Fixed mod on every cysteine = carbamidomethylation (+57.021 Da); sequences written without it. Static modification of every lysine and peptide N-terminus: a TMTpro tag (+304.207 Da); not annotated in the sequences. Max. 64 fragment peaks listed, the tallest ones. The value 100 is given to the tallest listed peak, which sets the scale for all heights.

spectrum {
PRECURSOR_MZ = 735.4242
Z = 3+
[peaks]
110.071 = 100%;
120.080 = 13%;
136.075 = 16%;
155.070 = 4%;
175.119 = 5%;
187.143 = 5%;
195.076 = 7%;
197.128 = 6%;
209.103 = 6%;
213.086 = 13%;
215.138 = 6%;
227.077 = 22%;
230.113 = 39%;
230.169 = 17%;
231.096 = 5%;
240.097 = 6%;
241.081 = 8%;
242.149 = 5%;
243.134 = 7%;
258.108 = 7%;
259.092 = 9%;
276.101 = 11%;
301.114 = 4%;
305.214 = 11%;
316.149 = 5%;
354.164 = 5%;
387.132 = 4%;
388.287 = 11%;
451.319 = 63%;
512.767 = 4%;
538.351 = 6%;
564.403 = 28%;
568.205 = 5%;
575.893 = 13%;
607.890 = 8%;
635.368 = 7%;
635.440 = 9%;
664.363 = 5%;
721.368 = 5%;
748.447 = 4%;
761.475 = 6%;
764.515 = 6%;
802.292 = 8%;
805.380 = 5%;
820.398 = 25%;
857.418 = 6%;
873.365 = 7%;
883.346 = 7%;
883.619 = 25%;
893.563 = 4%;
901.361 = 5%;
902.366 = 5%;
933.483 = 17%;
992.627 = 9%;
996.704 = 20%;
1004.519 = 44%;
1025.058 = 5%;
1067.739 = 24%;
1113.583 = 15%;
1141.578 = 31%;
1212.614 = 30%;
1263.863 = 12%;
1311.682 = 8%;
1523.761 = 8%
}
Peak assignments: {"110.071": "imm H", "451.319": "y1", "1004.519": "b7", "1141.578": "b8", "1212.614": "b9", "564.403": "y2", "820.398": "b5", "933.483": "b6", "1113.583": "a8", "213.086": "internal-ET-18", "305.214": "intact tag", "992.627": "y6", "259.092": "internal-EE", "241.081": "internal-EE-18", "1523.761": "b12-18", "1311.682": "b10", "243.134": "internal-EL", "215.138": "internal-EL-28", "764.515": "y4", "209.103": "internal-AH", "231.096": "internal-ET", "748.447": "y11-18(2+)", "893.563": "y5"}
Best hit: AGEEELAHAVETVLK (prob. 90%)
Modified residues: only the fixed ones
Elemental formula: C85[13C]14H164N20[15N]4O31
Precursor mass error: +7.4 ppm
Explained intensity: 54%
Bond coverage: 9 of 14
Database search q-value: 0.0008
Precursor neutral mass: 2203.251 Da
Order not shown by the fragments: A1-E5, T12-V13

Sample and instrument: Proteolysis was carried out with trypsin. The instrument in this experiment was Orbitrap Exploris 480. The software merged each recognised isotope cluster into one peak at charge 1.